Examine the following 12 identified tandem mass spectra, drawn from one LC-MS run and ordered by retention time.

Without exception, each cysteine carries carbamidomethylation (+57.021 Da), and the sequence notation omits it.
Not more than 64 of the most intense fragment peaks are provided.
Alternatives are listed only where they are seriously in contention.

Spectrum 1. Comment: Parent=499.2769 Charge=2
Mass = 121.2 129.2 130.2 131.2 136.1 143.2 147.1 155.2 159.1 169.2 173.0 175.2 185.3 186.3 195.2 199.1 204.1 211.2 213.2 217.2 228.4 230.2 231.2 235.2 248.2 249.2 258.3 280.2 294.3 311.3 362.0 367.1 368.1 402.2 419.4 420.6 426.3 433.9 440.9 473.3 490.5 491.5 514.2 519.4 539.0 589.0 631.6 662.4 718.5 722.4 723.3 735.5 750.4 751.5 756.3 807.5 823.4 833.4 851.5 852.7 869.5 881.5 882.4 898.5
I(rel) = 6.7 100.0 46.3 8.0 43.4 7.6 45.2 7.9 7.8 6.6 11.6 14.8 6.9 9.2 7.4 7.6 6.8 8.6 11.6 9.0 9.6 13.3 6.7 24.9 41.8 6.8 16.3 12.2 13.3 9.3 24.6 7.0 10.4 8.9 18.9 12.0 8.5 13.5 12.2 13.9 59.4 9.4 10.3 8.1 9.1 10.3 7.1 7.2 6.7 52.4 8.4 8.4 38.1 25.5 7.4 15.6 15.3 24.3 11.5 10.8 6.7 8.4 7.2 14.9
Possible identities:
1) VYRAPYTK (prob. 99%)
PTMs: none | Calculated monoisotopic mass: 996.5393 Da | Matched intensity: 49%
Labelled peaks: 147.1 y1, 248.2 y2, 735.5 y6, 898.5 y7, 419.4 b3, 294.3 b5²⁺, 750.4 b6, 851.5 b7, 129.2 y1-H2O, 230.2 y2-H2O, 718.5 y6-NH3, 881.5 y7-NH3, 402.2 b3-NH3, 473.3 b4-NH3, 833.4 b7-H2O, 235.2 a2, 823.4 a7, 490.5 prec-H2O²⁺, 136.1 Imm-Y

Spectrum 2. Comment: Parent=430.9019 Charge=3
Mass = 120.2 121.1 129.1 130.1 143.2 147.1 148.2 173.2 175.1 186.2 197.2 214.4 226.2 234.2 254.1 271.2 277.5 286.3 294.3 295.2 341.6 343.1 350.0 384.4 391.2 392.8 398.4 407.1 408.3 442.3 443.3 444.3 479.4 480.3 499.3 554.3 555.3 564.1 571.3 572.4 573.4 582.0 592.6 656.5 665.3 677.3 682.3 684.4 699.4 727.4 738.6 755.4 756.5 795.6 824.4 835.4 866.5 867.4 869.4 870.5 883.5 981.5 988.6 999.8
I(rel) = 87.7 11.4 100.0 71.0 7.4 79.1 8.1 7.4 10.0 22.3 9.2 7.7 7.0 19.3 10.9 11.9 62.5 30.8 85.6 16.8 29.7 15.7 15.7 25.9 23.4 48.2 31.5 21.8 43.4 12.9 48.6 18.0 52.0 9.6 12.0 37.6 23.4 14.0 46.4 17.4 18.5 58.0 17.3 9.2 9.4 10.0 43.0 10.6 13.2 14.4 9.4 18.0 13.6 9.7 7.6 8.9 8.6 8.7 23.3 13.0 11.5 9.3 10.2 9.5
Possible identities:
1) KNRGDQLANFK (prob. 99%)
PTMs: none | Calculated monoisotopic mass: 1289.6840 Da | Matched intensity: 46%
Labelled peaks: 147.1 y1, 294.3 y2, 408.3 y3, 479.4 y4, 835.4 y7, 582.0 y10²⁺, 571.3 b5, 286.3 b5²⁺, 699.4 b6, 407.1 b7²⁺, 883.5 b8, 442.3 b8²⁺, 499.3 b9²⁺, 129.1 y1-H2O, 391.2 y3-NH3, 226.2 b2-NH3, 120.2 Imm-F, 480.3 y4 isotope, 572.4 b5 isotope

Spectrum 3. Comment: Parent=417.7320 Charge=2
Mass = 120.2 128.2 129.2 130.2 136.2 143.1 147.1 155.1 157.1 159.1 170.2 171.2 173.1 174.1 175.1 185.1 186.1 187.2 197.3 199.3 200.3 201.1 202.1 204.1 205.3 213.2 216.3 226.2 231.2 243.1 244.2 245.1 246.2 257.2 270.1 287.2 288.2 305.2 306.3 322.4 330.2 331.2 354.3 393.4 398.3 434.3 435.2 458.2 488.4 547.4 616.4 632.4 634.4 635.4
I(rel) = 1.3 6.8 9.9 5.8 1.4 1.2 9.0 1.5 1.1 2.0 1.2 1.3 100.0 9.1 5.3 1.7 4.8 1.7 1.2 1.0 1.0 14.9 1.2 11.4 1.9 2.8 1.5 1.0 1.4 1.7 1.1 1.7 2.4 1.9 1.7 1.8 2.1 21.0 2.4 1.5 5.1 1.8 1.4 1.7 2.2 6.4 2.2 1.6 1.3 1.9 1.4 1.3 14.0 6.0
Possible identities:
1) SISIETGK (prob. 99%)
PTMs: none | Calculated monoisotopic mass: 833.4494 Da | Matched intensity: 68%
Labelled peaks: 147.1 y1, 204.1 y2, 305.2 y3, 434.3 y4, 634.4 y6, 201.1 b2, 129.2 y1-H2O, 186.1 y2-H2O, 173.1 a2, 435.2 y4 isotope, 635.4 y6 isotope

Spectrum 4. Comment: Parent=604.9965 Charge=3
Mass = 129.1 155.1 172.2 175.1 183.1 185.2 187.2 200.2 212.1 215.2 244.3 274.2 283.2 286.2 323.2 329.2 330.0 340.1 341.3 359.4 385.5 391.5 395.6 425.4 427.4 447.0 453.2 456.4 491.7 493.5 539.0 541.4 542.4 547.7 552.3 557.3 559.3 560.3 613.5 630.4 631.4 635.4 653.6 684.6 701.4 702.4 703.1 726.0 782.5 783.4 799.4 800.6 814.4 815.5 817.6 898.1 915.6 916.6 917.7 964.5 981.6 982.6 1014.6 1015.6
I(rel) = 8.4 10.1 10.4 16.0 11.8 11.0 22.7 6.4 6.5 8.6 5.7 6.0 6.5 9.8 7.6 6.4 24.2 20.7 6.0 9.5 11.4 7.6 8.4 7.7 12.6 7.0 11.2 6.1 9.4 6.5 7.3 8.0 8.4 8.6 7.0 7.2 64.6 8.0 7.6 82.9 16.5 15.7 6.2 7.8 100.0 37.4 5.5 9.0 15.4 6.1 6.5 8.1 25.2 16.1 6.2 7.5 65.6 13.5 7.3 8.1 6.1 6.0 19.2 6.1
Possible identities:
1) QAM(ox)PNKLVTIAAGNNVR (prob. 99%)
PTMs: oxidation on M3 | Calculated monoisotopic mass: 1811.9676 Da | Matched intensity: 61%
Labelled peaks: 175.1 y1, 274.2 y2, 559.3 y5, 630.4 y6, 701.4 y7, 814.4 y8, 915.6 y9, 1014.6 y10, 200.2 b2, 799.4 b7, 541.4 y5-H2O, 542.4 y5-NH3, 183.1 b2-NH3, 329.2 b3-H2O, 330.0 b3-NH3, 981.6 b9-H2O, 172.2 a2, 560.3 y5 isotope, 631.4 y6 isotope, 702.4 y7 isotope, 815.5 y8 isotope, 916.6 y9 isotope, 1015.6 y10 isotope

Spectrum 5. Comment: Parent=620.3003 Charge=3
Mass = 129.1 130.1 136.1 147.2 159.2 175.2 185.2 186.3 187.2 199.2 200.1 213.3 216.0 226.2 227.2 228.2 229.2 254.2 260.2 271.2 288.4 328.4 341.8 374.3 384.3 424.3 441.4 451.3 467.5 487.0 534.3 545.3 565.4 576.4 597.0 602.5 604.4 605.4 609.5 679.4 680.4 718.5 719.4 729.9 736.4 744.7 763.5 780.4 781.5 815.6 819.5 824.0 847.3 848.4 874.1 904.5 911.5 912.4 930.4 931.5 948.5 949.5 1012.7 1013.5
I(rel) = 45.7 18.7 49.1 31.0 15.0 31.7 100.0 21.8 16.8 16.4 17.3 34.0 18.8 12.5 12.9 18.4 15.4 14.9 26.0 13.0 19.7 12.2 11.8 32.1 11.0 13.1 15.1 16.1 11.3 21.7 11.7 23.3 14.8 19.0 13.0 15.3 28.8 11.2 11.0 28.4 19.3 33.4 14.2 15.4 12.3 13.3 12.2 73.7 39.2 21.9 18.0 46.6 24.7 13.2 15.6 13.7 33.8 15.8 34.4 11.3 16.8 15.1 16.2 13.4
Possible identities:
1) NRLGYNETMTNNYLR (prob. 99%)
PTMs: none | Calculated monoisotopic mass: 1857.8792 Da | Matched intensity: 38%
Labelled peaks: 175.2 y1, 288.4 y2, 451.3 y3, 226.2 y3²⁺, 565.4 y4, 679.4 y5, 780.4 y6, 911.5 y7, 1012.7 y8, 271.2 b2, 384.3 b3, 441.4 b4, 604.4 b5, 718.5 b6, 948.5 b8, 254.2 b2-NH3, 424.3 b7²⁺ or b4-NH3, 576.4 a5 or y14-H2O³⁺, 136.1 Imm-Y, 605.4 b5 isotope, 719.4 b6 isotope, 781.5 y6 isotope, 912.4 y7 isotope

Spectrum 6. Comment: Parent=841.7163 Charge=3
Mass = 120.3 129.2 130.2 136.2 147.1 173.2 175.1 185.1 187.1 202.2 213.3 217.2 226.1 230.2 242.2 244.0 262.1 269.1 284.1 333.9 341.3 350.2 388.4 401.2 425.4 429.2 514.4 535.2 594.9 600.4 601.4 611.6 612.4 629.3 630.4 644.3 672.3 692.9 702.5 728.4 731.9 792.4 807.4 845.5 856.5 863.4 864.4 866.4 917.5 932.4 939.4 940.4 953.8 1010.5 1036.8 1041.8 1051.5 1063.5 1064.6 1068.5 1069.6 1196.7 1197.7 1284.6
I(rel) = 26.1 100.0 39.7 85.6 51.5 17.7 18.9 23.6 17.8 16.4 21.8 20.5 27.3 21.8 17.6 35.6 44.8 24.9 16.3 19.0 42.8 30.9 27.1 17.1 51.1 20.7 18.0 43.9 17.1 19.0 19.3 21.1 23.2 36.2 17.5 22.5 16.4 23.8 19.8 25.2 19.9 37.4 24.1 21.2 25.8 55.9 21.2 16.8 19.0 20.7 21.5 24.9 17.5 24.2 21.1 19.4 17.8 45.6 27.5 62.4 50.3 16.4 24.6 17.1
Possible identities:
1) KGGSIADYAFNDSDPEKMTAYDK (prob. 99%)
PTMs: none | Calculated monoisotopic mass: 2522.1271 Da | Matched intensity: 44%
Labelled peaks: 147.1 y1, 262.1 y2, 425.4 y3, 728.4 y6, 856.5 y7, 1197.7 y10, 1284.6 y11, 866.4 y15²⁺, 514.4 b6, 629.3 b7, 792.4 b8, 863.4 b9, 1010.5 b10, 129.2 y1-H2O, 226.1 b3-NH3, 845.5 b9-H2O, 601.4 a7, 213.3 y3²⁺ or b5-H2O²⁺, 429.2 y11³⁺ or y7²⁺, 120.3 Imm-F, 136.2 Imm-Y, 630.4 b7 isotope, 864.4 b9 isotope

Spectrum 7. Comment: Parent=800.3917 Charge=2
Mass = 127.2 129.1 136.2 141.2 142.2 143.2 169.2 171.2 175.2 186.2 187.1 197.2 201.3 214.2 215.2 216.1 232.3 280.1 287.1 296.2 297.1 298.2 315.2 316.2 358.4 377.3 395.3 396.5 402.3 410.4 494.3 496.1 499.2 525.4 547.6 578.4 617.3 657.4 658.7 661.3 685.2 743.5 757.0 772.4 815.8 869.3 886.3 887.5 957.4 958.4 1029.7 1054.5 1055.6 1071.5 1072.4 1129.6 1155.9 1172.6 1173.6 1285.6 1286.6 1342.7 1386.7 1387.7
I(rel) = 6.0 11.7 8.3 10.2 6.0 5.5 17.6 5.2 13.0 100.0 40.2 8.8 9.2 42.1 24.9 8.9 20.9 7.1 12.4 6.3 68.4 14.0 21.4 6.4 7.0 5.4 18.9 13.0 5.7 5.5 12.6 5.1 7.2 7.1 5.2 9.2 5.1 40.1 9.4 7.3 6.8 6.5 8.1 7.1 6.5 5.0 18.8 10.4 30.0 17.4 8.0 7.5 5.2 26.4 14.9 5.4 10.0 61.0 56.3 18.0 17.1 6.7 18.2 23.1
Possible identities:
1) NVTITNANDYVYGR (prob. 99%)
PTMs: none | Calculated monoisotopic mass: 1598.7689 Da | Matched intensity: 68%
Labelled peaks: 175.2 y1, 232.3 y2, 395.3 y3, 494.3 y4, 657.4 y5, 772.4 y6, 886.3 y7, 957.4 y8, 1071.5 y9, 1172.6 y10, 1285.6 y11, 1386.7 y12, 743.5 y13²⁺, 214.2 b2, 315.2 b3, 377.3 y3-H2O, 869.3 y7-NH3, 1054.5 y9-NH3, 197.2 b2-NH3, 297.1 b3-H2O, 410.4 b4-H2O, 186.2 a2, 287.1 a3, 136.2 Imm-Y, 887.5 y7 isotope, 958.4 y8 isotope, 1055.6 y9-NH3 isotope, 1072.4 y9 isotope, 1173.6 y10 isotope, 1286.6 y11 isotope

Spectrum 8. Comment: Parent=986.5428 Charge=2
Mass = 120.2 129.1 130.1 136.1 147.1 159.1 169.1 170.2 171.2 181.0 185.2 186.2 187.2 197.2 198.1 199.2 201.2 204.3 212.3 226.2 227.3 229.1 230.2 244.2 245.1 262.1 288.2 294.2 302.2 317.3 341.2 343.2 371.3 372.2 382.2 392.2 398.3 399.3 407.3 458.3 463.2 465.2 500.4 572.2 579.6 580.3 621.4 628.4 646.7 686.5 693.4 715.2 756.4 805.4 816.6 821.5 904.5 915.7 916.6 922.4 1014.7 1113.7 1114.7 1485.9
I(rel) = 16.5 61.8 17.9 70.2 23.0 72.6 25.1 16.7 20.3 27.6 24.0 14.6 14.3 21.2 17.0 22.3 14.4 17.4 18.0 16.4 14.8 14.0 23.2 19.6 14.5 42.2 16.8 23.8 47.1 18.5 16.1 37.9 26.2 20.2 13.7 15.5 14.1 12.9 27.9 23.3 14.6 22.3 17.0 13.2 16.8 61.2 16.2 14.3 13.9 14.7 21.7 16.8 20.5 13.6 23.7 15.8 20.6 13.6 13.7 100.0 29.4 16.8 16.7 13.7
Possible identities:
1) NM(ox)GPAGTTLVVVKEEILGK (prob. 99%)
PTMs: oxidation on M2 | Calculated monoisotopic mass: 1971.0711 Da | Matched intensity: 25%
Labelled peaks: 147.1 y1, 204.3 y2, 317.3 y3, 816.6 y7, 915.7 y8, 1014.7 y9, 1113.7 y10, 715.2 y13²⁺, 1485.9 y14, 262.1 b2, 129.1 y1-H2O, 244.2 b2-H2O, 302.2 b3-NH3, 398.3 b4-H2O, 628.4 b7-NH3

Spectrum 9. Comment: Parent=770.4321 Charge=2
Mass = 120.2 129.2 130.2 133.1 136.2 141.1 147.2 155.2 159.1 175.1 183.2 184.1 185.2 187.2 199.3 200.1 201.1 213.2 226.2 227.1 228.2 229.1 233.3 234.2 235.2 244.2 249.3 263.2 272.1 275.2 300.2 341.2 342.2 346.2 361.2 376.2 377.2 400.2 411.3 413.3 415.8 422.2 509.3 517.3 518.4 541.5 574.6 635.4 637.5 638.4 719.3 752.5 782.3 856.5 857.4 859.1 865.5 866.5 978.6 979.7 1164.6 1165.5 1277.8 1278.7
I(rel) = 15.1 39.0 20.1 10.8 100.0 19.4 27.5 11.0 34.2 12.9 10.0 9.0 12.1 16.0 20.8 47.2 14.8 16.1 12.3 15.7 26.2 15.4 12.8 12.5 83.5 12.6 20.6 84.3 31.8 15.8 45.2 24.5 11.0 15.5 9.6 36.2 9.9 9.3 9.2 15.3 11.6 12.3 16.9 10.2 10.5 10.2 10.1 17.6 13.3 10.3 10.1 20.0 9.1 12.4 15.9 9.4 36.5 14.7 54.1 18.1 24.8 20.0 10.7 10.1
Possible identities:
1) YVLWIIDKYAGAK (prob. 99%)
PTMs: none | Calculated monoisotopic mass: 1538.8497 Da | Matched intensity: 47%
Labelled peaks: 147.2 y1, 275.2 y3, 346.2 y4, 509.3 y5, 637.5 y6, 752.5 y7, 865.5 y8, 978.6 y9, 1164.6 y10, 1277.8 y11, 263.2 b2, 376.2 b3, 129.2 y1-H2O, 200.1 y2-H2O, 235.2 a2, 159.1 Imm-W, 377.2 b3 isotope, 866.5 y8 isotope, 979.7 y9 isotope, 1165.5 y10 isotope, 1278.7 y11 isotope

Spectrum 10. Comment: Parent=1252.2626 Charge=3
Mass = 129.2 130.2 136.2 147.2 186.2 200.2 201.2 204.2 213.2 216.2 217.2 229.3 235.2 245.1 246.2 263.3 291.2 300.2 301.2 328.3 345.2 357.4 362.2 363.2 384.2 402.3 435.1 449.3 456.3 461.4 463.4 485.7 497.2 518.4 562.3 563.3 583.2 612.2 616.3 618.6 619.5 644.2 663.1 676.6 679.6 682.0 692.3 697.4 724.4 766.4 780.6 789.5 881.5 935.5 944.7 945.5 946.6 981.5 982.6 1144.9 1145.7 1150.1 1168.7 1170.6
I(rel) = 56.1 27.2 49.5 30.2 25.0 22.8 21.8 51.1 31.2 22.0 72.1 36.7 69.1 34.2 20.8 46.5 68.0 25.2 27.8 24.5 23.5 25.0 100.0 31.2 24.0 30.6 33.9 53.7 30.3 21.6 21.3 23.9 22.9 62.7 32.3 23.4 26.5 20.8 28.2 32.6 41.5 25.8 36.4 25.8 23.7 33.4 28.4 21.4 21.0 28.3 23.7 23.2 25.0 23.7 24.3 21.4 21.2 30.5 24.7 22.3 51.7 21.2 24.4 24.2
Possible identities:
1) VYADIVINHNSGGQSEANPFTGTNTWTNFTGVASGK (prob. 90%)
PTMs: none | Calculated monoisotopic mass: 3753.7659 Da | Matched intensity: 41%
Labelled peaks: 147.2 y1, 204.2 y2, 291.2 y3, 362.2 y4, 461.4 y5, 518.4 y6, 619.5 y7, 766.4 y8, 981.5 y10, 263.3 b2, 449.3 b4, 562.3 b5, 935.5 b18²⁺, 129.2 y1-H2O, 186.2 y2-H2O, 345.2 y4-NH3, 235.2 a2, 136.2 Imm-Y, 363.2 y4 isotope

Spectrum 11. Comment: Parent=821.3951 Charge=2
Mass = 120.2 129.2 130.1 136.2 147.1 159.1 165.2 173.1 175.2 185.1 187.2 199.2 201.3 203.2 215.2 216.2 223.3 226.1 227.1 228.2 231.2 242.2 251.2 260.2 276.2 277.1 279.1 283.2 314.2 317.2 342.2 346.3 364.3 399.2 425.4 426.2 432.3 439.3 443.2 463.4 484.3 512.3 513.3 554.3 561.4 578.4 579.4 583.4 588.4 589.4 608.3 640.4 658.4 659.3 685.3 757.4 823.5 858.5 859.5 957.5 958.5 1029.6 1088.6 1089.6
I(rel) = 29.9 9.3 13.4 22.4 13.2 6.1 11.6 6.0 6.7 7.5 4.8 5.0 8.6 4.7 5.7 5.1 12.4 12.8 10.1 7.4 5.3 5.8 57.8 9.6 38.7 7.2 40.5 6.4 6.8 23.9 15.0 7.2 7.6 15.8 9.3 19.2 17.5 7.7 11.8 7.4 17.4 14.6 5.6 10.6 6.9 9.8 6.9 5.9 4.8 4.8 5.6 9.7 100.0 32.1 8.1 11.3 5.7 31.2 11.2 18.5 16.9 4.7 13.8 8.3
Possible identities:
1) DYFQMVTVPEDGIK (prob. 99%)
PTMs: none | Calculated monoisotopic mass: 1640.7756 Da | Matched intensity: 58%
Labelled peaks: 147.1 y1, 260.2 y2, 317.2 y3, 432.3 y4, 561.4 y5, 658.4 y6, 757.4 y7, 858.5 y8, 957.5 y9, 1088.6 y10, 279.1 b2, 426.2 b3, 554.3 b4, 685.3 b5, 130.1 y1-NH3, 242.2 y2-H2O, 640.4 y6-H2O, 251.2 a2, 120.2 Imm-F, 136.2 Imm-Y, 659.3 y6 isotope, 859.5 y8 isotope, 1089.6 y10 isotope

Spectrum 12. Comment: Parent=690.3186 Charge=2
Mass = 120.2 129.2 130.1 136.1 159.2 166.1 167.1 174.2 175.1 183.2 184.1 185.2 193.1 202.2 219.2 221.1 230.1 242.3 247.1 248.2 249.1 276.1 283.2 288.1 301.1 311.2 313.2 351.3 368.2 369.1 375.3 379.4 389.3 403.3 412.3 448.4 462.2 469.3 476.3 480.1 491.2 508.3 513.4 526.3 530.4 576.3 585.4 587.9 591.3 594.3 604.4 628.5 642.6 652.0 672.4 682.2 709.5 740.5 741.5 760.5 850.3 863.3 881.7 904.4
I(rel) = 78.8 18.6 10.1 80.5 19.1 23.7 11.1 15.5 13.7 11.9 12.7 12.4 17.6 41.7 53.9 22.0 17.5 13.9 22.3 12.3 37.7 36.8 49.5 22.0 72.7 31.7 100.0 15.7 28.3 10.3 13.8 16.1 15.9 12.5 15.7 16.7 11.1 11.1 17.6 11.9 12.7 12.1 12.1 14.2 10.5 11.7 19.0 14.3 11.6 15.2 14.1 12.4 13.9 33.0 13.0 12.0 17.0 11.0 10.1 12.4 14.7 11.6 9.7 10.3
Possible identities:
1) NSVFQLSAGYM(ox)F (prob. 99%)
PTMs: oxidation on M11 | Calculated monoisotopic mass: 1378.6227 Da | Matched intensity: 40%
Labelled peaks: 166.1 y1, 313.2 y2, 476.3 y3, 604.4 y5, 202.2 b2, 301.1 b3, 448.4 b4, 576.3 b5, 904.4 b9, 184.1 b2-H2O, 283.2 b3-H2O, 672.4 b6-NH3, 174.2 a2, 120.2 Imm-F, 136.1 Imm-Y

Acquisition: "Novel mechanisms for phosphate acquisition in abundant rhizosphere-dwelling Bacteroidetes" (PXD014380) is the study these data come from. Sample: Flavobacterium sp. 316. The sample: strain: DSM2064 (UW101); treatment: phosphate replete; dose: 1.4 mM KH2PO4; medium: Minimal A medium with glucose. For digestion, trypsin was used. Instrument: Orbitrap Fusion ETD. Fragment m/z values are accurate only to about 0.5.